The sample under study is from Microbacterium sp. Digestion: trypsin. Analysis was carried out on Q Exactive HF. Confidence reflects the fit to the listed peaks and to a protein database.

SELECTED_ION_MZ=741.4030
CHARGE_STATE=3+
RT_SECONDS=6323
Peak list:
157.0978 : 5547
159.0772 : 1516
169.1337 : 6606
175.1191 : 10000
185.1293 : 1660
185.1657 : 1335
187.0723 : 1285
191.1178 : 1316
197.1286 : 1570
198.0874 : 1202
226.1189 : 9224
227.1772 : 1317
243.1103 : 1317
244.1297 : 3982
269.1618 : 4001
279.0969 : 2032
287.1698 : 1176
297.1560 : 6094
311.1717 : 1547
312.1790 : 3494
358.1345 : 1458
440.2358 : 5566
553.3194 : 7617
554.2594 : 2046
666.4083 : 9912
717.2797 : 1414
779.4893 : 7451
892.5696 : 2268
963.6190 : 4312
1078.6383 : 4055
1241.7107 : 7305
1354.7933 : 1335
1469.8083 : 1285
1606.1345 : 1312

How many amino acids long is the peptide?
Residue count: 20.

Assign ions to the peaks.
175.12 -> y1, 312.18 -> y2, 440.24 -> y3, 553.32 -> y4, 666.41 -> y5, 779.49 -> y6, 892.57 -> y7, 963.62 -> y8, 1078.64 -> y9, 1241.71 -> y10, 1354.79 -> y11, 1469.81 -> y12, 157.10 -> b2, 244.13 -> b3, 226.12 -> b3-H2O, 297.16 -> b4-H2O, 159.08 -> internal-SA, 169.13 -> internal-PV-CO, 185.13 -> internal-AL, 187.07 -> internal-DA, 197.13 -> internal-PV, 227.18 -> internal-LL, 243.11 -> internal-NQ, 279.10 -> internal-YD, 311.17 -> internal-PVN, 358.13 -> internal-NQD, 554.26 -> internal-PVNQD

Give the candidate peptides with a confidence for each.
- VGSAPVNQDIYDALLLLQHR (99%)

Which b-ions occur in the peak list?
b2 and b3.

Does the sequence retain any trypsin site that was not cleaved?
Count: 0.